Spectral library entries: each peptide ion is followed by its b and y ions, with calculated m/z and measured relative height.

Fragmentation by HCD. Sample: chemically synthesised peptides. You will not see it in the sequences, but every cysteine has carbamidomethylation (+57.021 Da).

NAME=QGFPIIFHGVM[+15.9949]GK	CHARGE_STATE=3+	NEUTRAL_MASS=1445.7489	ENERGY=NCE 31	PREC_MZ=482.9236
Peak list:
147.113,617 y1
176.088,33 y3²⁺
186.087,201 b2
204.134,338 y2
322.663,454 y6²⁺
333.156,356 b3
351.170,438 y3
396.197,552 y7²⁺
450.238,192 y4
452.739,420 y8²⁺
507.260,867 y5
509.281,357 y9²⁺
548.801,45 b10²⁺
557.807,1000 y10²⁺
631.342,187 y11²⁺
644.318,561 y6
656.377,9 b6
791.387,490 y7
904.471,503 y8
1017.555,73 y9
1114.608,72 y10
//

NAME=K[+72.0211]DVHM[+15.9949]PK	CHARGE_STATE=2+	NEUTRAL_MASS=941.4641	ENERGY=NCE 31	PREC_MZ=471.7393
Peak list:
147.113,262 y1
244.166,1000 y2
264.634,38 y4²⁺
276.642,7 b4²⁺
314.168,79 y5²⁺
316.150,605 b2
350.160,98 b5²⁺
371.681,59 y6²⁺
391.201,403 y3
415.219,235 b3
528.260,444 y4
552.278,333 b4
627.328,343 y5
699.313,258 b5
742.355,383 y6
//

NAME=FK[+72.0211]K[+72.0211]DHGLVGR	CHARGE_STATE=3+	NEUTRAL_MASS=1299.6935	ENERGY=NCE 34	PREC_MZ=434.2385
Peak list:
175.119,743 y1
232.140,319 y2
319.690,408 y6²⁺
331.209,301 y3
348.192,128 b2
377.204,137 y7²⁺
400.701,75 b5²⁺
429.211,89 b6²⁺
444.293,232 y4
477.262,626 y8²⁺
501.314,1000 y5
577.320,440 y9²⁺
638.373,593 y6
753.400,459 y7
953.516,130 y8
//

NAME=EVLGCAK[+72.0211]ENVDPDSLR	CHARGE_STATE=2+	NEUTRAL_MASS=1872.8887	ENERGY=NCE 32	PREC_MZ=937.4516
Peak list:
175.119,158 y1
229.118,309 b2
288.203,83 y2
342.202,41 b3
375.235,192 y3
399.224,37 b4
490.262,6 y4
559.254,6 b5
586.784,4 b10²⁺
587.315,1000 y5
622.810,52 y10²⁺
702.342,340 y6
766.854,46 y13²⁺
801.410,74 y7
830.408,15 b7
915.453,272 y8
959.450,18 b8
1044.496,390 y9
1244.612,220 y10
1315.649,167 y11
1499.668,8 b13
1532.701,52 y13
//

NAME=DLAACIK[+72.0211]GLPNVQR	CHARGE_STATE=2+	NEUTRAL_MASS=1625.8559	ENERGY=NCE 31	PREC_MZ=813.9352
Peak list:
175.119,334 y1
229.118,507 b2
300.155,555 b3
303.178,154 y2
371.193,140 b4
402.246,23 y3
422.715,20 b7²⁺
492.285,50 y8²⁺
548.827,6 y9²⁺
613.342,1000 y5
628.843,14 y10²⁺
726.879,93 b13²⁺
783.447,683 y7
901.445,22 b8
983.563,479 y8
1096.647,300 y9
1225.625,5 b11
//

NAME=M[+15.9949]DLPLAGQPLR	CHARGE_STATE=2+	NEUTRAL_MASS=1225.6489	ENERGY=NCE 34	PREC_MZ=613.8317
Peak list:
175.119,539 y1
263.070,339 b2
288.203,75 y2
376.154,342 b3
385.256,110 y3
513.314,45 y4
570.336,159 y5
641.373,136 y6
754.457,94 y7
851.510,1000 y8
964.594,46 y9
//

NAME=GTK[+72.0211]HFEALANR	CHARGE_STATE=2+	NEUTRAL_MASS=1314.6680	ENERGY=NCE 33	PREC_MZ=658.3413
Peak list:
159.076,31 b2
175.119,299 y1
289.162,36 y2
359.193,96 b3
360.199,123 y3
473.283,113 y4
479.249,539 y8²⁺
496.251,116 b4
544.320,294 y5
579.307,165 y9²⁺
629.831,29 y10²⁺
643.320,92 b5
673.363,478 y6
772.362,73 b6
820.431,1000 y7
843.400,41 b7
956.484,51 b8
957.490,689 y8
1157.606,53 y9
//

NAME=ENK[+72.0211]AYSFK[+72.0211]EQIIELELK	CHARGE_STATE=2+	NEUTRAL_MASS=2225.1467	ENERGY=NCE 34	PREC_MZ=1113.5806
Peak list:
147.113,348 y1
244.093,174 b2
260.197,239 y2
389.239,198 y3
444.209,1000 b3
502.324,191 y4
515.246,183 b4
631.366,419 y5
744.450,280 y6
857.534,216 y7
985.593,151 y8
1114.635,411 y9
1314.751,385 y10
1461.820,183 y11
1548.852,583 y12
1711.915,181 y13
//

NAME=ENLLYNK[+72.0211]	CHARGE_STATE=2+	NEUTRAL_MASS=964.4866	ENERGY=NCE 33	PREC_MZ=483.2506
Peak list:
244.093,1000 b2
333.177,40 y2
357.177,101 b3
496.240,658 y3
609.324,783 y4
722.408,864 y5
//

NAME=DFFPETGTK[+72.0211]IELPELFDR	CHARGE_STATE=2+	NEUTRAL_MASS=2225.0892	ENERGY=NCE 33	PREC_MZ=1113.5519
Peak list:
175.119,445 y1
263.103,299 b2
290.146,60 y2
437.214,116 y3
550.298,152 y4
669.317,43 b11²⁺
776.394,1000 y6
889.478,408 y7
908.970,129 y15²⁺
982.504,56 y16²⁺
1018.520,471 y8
1131.604,573 y9
1331.721,374 y10
1432.768,134 y11
1489.790,557 y12
1590.837,263 y13
1719.880,85 y14
1816.933,182 y15
//

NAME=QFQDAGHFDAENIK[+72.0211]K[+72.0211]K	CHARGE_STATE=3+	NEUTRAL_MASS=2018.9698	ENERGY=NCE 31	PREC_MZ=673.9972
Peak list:
147.113,688 y1
276.134,384 b2
330.718,56 y4²⁺
347.229,1000 y2
387.740,51 y5²⁺
392.672,18 b7²⁺
404.193,40 b3
452.261,35 y6²⁺
466.206,47 b8²⁺
487.779,12 y7²⁺
519.220,19 b4
523.720,4 b9²⁺
545.293,59 y8²⁺
547.345,916 y3
559.239,6 b10²⁺
590.257,10 b5
618.827,47 y9²⁺
647.278,11 b6
660.429,279 y4
687.357,164 y10²⁺
715.867,95 y11²⁺
737.323,34 b13²⁺
751.386,263 y12²⁺
774.472,482 y5
808.899,374 y13²⁺
837.381,50 b14²⁺
872.929,117 y14²⁺
903.515,212 y6
937.439,31 b15²⁺
946.463,150 y15²⁺
974.552,231 y7
1089.579,475 y8
1117.470,9 b10
1236.647,327 y9
1246.512,6 b11
1360.555,3 b12
1373.706,16 y10
1430.727,17 y11
1473.639,26 b13
1501.765,3 y12
1673.755,23 b14
//

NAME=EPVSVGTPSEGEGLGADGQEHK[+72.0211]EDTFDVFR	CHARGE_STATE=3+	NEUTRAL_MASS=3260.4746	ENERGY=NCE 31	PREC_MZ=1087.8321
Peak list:
175.119,130 y1
227.103,65 b2
322.187,69 y2
326.171,115 b3
342.179,17 y5²⁺
413.203,125 b4
421.256,136 y3
512.271,69 b5
536.283,25 y4
569.293,46 b6
683.325,81 y10²⁺
784.399,101 y6
811.876,6 y12²⁺
840.387,151 y13²⁺
854.425,5 b9
897.900,34 y14²⁺
899.426,55 y7
933.419,7 y15²⁺
961.929,74 y16²⁺
983.468,4 b10
1017.456,35 b21²⁺
1018.471,83 y17²⁺
1028.468,81 y8
1046.982,185 y18²⁺
1140.014,200 y20²⁺
1226.554,22 b13
1228.584,54 y9
1248.052,33 y22²⁺
1296.578,1000 y23²⁺
1347.102,51 y24²⁺
1363.607,12 b26²⁺
1365.643,9 y10
1375.612,528 y25²⁺
1425.147,94 y26²⁺
1468.663,134 y27²⁺
1494.686,50 y11
1518.197,24 y28²⁺
1679.766,62 y13
1865.830,18 y15
1922.852,16 y16
//

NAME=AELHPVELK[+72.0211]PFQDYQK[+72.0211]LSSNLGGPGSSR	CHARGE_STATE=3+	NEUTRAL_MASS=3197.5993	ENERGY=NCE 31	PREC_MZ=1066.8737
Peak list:
136.073,500 Y immonium
175.119,398 y1
201.087,41 b2
226.119,11 b4²⁺
262.151,226 y2
309.154,18 y7²⁺
349.183,137 y3
406.204,143 y4
445.243,27 b8²⁺
451.230,245 b4
503.257,502 y5
509.749,36 y11²⁺
545.301,21 b9²⁺
560.279,563 y6
566.291,44 y12²⁺
617.300,996 y7
647.351,45 b6
667.361,29 b11²⁺
730.379,265 y14²⁺
730.384,265 y8
731.390,176 b12²⁺
776.394,155 b7
844.427,180 y9
869.424,9 y16²⁺
870.436,121 b14²⁺
889.478,92 b8
931.459,456 y10
933.453,19 y17²⁺
934.465,75 b15²⁺
1018.491,958 y11
1034.523,417 b16²⁺
1055.514,36 y19²⁺
1089.594,1000 b9
1091.065,137 b17²⁺
1131.575,620 y12
1134.581,69 b18²⁺
1186.647,10 b10
1291.661,62 b21²⁺
1331.691,253 y13
1333.715,82 b11
1459.750,182 y14
1461.774,122 b12
1576.801,81 b13
1622.813,11 y15
1739.864,108 b14
1865.899,31 y17
//

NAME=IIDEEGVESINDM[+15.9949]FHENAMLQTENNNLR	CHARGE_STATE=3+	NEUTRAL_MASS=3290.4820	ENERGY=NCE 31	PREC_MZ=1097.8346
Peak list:
175.119,524 y1
227.175,583 b2
288.203,85 y2
342.202,722 b3
402.246,51 y3
430.715,61 y7²⁺
471.245,291 b4
516.289,103 y4
600.288,196 b5
630.332,588 y5
652.325,27 y11²⁺
657.309,227 b6
759.374,361 y6
860.422,441 y7
873.388,52 b15²⁺
885.420,60 b8
915.931,24 y15²⁺
937.909,15 b16²⁺
988.481,394 y8
989.449,91 y16²⁺
994.931,150 b17²⁺
1046.962,62 y17²⁺
1101.565,83 y9
1103.984,211 y18²⁺
1160.526,96 y19²⁺
1199.579,32 b11
1204.042,472 y20²⁺
1216.541,15 b21²⁺
1232.605,111 y10
1267.065,33 b22²⁺
1268.563,1000 y21²⁺
1303.642,210 y11
1314.606,544 b12
1318.097,194 y22²⁺
1346.608,774 y23²⁺
1411.129,177 y24²⁺
1417.685,9 y12
1445.629,17 b25²⁺
1461.641,90 b13
1475.651,72 y25²⁺
1502.650,38 b26²⁺
1533.164,547 y26²⁺
1589.706,114 y27²⁺
1683.787,64 y14
1977.891,9 y16
//